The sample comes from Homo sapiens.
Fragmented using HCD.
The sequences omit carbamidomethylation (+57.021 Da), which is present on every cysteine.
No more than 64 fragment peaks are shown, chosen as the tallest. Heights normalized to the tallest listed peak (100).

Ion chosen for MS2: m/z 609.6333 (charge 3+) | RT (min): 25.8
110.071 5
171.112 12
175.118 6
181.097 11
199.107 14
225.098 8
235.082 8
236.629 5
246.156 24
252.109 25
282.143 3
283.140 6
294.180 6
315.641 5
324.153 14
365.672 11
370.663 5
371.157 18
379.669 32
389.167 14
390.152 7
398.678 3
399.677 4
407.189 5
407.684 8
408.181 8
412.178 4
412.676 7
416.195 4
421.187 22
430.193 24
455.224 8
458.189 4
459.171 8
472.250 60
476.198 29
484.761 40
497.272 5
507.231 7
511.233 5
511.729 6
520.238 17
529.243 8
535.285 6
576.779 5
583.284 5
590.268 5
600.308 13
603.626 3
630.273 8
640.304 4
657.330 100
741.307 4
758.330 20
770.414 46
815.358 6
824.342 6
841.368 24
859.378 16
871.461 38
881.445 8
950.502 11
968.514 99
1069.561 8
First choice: NHHSPGQTPTLGQPEAR - firm
Molecular formula: C76H119N27O26
Mass error: -2.1 ppm
Bonds covered: 13 of 16
Neutral mass: 1825.878 Da
Matched peaks: {"110.07": "immonium H", "171.11": "int(LG)", "175.12": "y1", "181.10": "int(TP-H2O)", "199.11": "int(TP)", "225.10": "int(HS)", "235.08": "b2-NH3", "236.63": "y4++", "246.16": "y2", "252.11": "b2", "283.14": "int(PGQ)", "315.64": "b6++", "370.66": "b7-H2O++", "371.16": "b3-H2O", "379.67": "b7++", "389.17": "b3", "421.19": "b8-H2O++", "430.19": "b8++", "455.22": "y4-NH3", "458.19": "b4-H2O", "459.17": "b4-NH3", "472.25": "y4", "476.20": "b4", "484.76": "y9++", "497.27": "int(PTLGQ)", "520.24": "b10-H2O++", "529.24": "b10++", "535.29": "y10++", "576.78": "b11-H2O++", "583.28": "y5-NH3", "600.31": "y5", "603.63": "precursor-H2O+++", "630.27": "b6", "640.30": "y6-NH3", "657.33": "y6", "741.31": "b7-NH3", "758.33": "b7", "770.41": "y7", "841.37": "b8-H2O", "859.38": "b8", "871.46": "y8", "950.50": "y9-H2O", "968.51": "y9", "1069.56": "y10"}